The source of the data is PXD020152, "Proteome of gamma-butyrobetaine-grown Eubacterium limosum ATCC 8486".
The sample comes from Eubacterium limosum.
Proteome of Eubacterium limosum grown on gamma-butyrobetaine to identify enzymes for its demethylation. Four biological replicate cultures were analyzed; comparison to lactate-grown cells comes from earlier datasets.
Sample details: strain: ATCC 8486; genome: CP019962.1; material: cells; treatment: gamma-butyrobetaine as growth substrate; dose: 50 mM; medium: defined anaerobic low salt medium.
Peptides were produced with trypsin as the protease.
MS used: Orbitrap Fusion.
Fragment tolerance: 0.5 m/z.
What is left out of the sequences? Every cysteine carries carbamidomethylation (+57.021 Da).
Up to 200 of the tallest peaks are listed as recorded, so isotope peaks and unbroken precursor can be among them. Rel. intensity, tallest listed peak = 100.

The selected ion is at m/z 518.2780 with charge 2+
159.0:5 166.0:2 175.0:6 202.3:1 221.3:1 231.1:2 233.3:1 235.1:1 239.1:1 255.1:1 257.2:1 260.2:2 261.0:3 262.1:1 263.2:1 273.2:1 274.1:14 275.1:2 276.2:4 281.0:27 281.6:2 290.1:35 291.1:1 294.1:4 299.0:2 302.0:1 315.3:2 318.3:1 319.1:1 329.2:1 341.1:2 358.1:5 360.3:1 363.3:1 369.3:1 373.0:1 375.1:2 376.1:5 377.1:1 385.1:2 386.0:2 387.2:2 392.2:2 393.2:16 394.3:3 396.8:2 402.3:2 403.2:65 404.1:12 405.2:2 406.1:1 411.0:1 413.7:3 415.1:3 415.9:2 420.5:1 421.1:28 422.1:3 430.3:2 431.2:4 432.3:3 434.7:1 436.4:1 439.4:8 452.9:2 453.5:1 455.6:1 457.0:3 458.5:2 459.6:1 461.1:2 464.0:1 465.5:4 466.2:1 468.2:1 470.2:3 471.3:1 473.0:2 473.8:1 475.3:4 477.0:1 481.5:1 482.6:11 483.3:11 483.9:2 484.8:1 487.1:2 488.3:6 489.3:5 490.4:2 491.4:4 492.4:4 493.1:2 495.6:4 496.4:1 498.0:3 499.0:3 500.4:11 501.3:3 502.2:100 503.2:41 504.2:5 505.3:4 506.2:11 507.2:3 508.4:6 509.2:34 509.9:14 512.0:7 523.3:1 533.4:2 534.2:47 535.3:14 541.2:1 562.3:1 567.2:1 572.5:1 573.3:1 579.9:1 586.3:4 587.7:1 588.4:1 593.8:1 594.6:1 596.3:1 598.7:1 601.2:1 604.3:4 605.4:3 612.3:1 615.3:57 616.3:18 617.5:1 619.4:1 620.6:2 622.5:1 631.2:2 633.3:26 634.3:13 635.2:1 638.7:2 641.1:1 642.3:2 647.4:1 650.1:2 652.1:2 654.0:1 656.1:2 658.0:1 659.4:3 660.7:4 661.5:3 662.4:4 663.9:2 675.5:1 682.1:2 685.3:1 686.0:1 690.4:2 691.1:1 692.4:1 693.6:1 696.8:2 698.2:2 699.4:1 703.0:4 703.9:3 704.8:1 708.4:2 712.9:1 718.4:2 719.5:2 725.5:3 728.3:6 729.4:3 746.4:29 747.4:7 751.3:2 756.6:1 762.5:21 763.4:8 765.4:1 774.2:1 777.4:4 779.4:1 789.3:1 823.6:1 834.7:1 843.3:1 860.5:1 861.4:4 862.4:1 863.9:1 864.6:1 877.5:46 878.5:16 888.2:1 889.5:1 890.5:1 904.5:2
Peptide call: SADFIVLDR
Match confidence: 99%
Error: +1.7 ppm
Matched intensity: 64%
Observed mass: 1034.541 Da
Interpreted peaks: 159.0 [b2]; 175.0 [y1]; 274.1 [b3]; 290.1 [y2]; 393.2 [a4]; 403.2 [y3]; 404.1 [y3 M+1]; 421.1 [b4]; 422.1 [b4 M+1]; 439.4 [y7++]; 502.2 [y4]; 503.2 [y4 M+1]; 506.2 [a5]; 509.2 [parent-H2O++]; 534.2 [b5]; 535.3 [b5 M+1]; 615.3 [y5]; 616.3 [y5 M+1]; 633.3 [b6]; 634.3 [b6 M+1]; 728.3 [b7-H2O]; 729.4 [b7-H2O M+1]; 746.4 [b7]; 747.4 [b7 M+1]; 762.5 [y6]; 763.4 [y6 M+1]; 861.4 [b8]; 862.4 [b8 M+1]; 877.5 [y7]; 878.5 [y7 M+1]